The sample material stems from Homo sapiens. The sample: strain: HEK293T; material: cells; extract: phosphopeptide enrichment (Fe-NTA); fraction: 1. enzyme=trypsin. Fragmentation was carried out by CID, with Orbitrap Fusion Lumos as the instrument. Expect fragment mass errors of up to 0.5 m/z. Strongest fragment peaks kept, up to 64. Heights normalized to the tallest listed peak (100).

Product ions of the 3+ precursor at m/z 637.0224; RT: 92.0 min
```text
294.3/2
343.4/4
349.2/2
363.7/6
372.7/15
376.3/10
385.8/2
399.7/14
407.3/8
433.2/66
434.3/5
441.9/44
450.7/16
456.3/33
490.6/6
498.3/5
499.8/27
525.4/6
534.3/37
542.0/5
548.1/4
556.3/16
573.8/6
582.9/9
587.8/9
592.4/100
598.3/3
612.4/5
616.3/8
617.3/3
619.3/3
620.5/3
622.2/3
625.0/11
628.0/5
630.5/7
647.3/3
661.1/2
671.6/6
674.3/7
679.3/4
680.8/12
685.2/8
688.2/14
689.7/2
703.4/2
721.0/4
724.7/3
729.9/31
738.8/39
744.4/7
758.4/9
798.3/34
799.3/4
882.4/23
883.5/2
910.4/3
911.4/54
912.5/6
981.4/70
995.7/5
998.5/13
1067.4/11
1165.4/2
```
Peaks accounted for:
| m/z | ion |
|---|---|
| 376.3 | y1 +K(tmt) |
| 433.2 | y2 +G |
| 534.3 | y3 +T |
| 647.3 | y4 +L |
| 744.4 | y5 +P |
| 372.7 | y5 2+ |
| 998.5 | y7 +S(ph)S |
| 499.8 | y7 2+ |
| 556.3 | y8 2+ +I |
| 685.2 | b5 |
| 798.3 | b6 +I |
| 399.7 | b6 2+ |
| 911.4 | b7 +I |
| 456.3 | b7 2+ |
| 1165.4 | b9 +S(ph)S |
| 688.2 | b11 2+ +PL |
| 738.8 | b12 2+ +T |
| 450.7 | y7-H3PO4 2+ |
| 592.4 | y10-H3PO4 2+ |
| 1067.4 | b9-H3PO4 |
| 582.9 | b10-H3PO4 2+ |
| 729.9 | b12-H2O 2+ |
| 758.4 | b13-H2O 2+ |
| 434.3 | y2 isotope |
| 799.3 | b6 isotope |
| 912.5 | b7 isotope |
Proposed peptide: (tmt)-NIGNGIIS(ph)SPLTGK(tmt), moderate, 80%; else (tmt)-NIGNGIISS(ph)PLTGK(tmt), very low, 20%
Too few site-determining ions to place the modification firmly.
Source protein: Ubiquitin carboxyl-terminal hydrolase 36 (USP36, Q9P275)